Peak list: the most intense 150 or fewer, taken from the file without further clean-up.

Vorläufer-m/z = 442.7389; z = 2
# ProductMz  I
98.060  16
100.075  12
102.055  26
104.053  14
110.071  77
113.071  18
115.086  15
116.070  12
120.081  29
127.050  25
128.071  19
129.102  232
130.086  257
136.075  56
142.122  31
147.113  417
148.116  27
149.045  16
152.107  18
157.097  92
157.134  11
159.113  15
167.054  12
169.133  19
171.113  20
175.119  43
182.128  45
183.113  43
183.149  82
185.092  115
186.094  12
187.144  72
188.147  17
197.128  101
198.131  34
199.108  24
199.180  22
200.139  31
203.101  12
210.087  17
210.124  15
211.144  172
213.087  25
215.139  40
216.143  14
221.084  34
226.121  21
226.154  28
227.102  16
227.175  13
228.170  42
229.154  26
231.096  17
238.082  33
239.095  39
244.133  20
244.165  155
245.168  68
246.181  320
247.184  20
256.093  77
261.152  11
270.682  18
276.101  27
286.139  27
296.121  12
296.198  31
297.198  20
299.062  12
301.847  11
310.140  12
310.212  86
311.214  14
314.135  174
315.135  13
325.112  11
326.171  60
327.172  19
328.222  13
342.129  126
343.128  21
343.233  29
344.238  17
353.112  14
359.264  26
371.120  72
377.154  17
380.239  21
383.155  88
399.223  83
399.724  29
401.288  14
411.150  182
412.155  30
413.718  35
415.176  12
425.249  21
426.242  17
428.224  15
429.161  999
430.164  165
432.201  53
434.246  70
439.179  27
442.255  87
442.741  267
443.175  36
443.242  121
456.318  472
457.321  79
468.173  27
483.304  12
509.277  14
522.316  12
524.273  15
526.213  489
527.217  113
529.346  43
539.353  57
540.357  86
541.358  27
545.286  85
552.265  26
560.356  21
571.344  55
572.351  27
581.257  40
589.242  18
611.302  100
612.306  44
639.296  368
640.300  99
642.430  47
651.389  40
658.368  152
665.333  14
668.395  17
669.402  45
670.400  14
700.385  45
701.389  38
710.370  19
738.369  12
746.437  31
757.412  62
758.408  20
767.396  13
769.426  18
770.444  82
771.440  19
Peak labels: [(147.113, "y1"), (244.165, "y2"), (343.233, "y3"), (571.344, "y5"), (199.108, "b2"), (314.135, "b3"), (738.369, "b7"), (129.102, "y1-H2O"), (130.086, "y1-NH3"), (226.154, "y2-H2O"), (296.121, "b3-H2O"), (171.113, "a2"), (286.139, "a3"), (710.370, "a7"), (442.741, "parent++"), (148.116, "y1 isotope"), (315.135, "b3 isotope"), (443.242, "parent++ isotope"), (572.351, "y5 isotope")]
ID: TPDIDVPK - 90%
PTMs: none | Monoisotopic mass: 883.4651 Da | Explained intensity: 20% | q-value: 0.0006 | Precursor neutral mass: 883.463 Da | Residues the ladder does not order: T1-P2, I4-D5

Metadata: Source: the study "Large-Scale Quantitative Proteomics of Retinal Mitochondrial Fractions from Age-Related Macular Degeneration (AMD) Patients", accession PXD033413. The sample originates from Homo sapiens. Sample conditions: material: retinal pigment epithelium, organelle-enriched fraction; clinical group: early AMD (Minnesota Grading System stage 2). Digestion: trypsin. The mass spectrometer was Orbitrap Fusion Lumos.